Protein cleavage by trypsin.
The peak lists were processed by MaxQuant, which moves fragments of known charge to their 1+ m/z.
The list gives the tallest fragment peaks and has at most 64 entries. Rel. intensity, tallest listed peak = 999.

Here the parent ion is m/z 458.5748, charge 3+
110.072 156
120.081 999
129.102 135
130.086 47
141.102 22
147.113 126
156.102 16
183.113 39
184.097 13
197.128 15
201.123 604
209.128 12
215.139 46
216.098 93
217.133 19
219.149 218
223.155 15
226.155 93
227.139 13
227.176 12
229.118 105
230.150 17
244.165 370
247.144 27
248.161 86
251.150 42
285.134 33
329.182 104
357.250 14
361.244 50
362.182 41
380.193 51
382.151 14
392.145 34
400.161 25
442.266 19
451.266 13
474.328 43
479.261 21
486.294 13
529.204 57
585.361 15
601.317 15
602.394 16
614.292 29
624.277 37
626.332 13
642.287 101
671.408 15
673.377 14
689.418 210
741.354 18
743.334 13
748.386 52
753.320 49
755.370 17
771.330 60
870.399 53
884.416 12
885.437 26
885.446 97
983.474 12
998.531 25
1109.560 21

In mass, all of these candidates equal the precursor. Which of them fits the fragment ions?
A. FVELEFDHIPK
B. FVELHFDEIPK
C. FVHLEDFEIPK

Option: B; peptide: FVELHFDEIPK.

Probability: 0.99
Marked peaks: immonium H = 110.072, immonium F = 120.081, y1-H2O = 129.102, y1-NH3 = 130.086, y1 = 147.113, int VE-CO = 201.123, a2 = 219.149, int LH-CO = 223.155, y2-H2O = 226.155, y2-NH3 = 227.139, int VE = 229.118, y2 = 244.165, b2 = 247.144, int LH = 251.150, int HF = 285.134, y3 = 357.250, int ELH-H2O = 362.182, int ELH = 380.193, int FDE = 392.145, int HFD = 400.161, int VELH = 479.261, y4 = 486.294, int HFDE = 529.204, y5 = 601.317, b5 = 626.332, y6 = 748.386, y7 = 885.446, y8 = 998.531, y9-H2O = 1109.560